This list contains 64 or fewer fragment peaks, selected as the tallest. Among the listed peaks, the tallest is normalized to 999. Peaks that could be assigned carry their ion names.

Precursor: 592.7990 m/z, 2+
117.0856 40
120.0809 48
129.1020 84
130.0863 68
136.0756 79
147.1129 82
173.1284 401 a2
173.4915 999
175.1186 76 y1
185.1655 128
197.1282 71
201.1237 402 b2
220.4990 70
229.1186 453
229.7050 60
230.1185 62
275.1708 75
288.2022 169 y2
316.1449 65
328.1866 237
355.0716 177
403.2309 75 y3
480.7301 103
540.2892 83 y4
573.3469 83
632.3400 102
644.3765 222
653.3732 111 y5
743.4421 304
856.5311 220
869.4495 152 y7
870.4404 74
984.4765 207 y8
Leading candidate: SLDSELHDLR - 0.99
Theoretical neutral mass: 1183.5833 Da; Error: +0.1 ppm; Bond coverage: 7 of 9; Source protein: Thyroid receptor-interacting protein 11 (TRIP11, Q15643); Order taken from the database: S1-L2, S4-E5

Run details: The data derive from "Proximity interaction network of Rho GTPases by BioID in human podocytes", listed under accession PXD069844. Source organism: Homo sapiens. Recorded for this sample: material: immortalized podocytes, streptavidin pulldown. Cleavage enzyme: trypsin. Instrument for these spectra: Orbitrap Fusion.